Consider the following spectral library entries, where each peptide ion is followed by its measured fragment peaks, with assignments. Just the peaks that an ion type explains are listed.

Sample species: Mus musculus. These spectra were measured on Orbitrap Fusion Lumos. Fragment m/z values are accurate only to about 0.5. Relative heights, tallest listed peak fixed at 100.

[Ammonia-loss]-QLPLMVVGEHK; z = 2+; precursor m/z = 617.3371
[322.19:100] = b3
[435.23:74] = b4
[799.41:74] = y7
[668.36:68] = y6
[284.19:67] = y2
[569.31:58] = y5
[470.20:40] = y4
[197.14:37] = a2
[266.22:33] = y2-H2O
[147.09:33] = y1
[912.45:28] = y8
[436.21:24] = b4 13C
[800.40:20] = y7 13C
[413.21:20] = y3
[570.33:20] = y5 13C
[471.29:17] = y4 13C
[505.28:16] = y9^2+
[608.22:16] = parent-H2O^2+
[669.31:15] = y6 13C
[781.43:13] = y7-H2O
[395.20:13] = y3-H2O
[913.33:12] = y8 13C
Probability: 0.99

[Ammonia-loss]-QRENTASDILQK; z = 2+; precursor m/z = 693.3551
[885.34:100] = b8
[886.37:39] = b8 13C
[258.20:38] = y2-NH3
[998.41:33] = b9
[129.12:32] = y1-H2O
[147.13:22] = y1
[1111.53:19] = b10
[1083.54:19] = a10
[257.20:18] = y2-H2O
[999.33:13] = b9 13C
[240.13:11] = a2
[1112.58:9] = b10 13C
[275.15:9] = y2
[388.22:7] = y3
[612.34:7] = b5
[683.25:6] = b6
[268.16:6] = b2
[501.32:5] = y4
[251.18:5] = b2-NH3
[1239.65:5] = b11
[770.33:5] = b7
[397.22:5] = b3
[867.25:5] = b8-H2O
[1240.69:4] = b11 13C
[655.31:4] = a6
[595.20:3] = b5-NH3
Probability: 0.99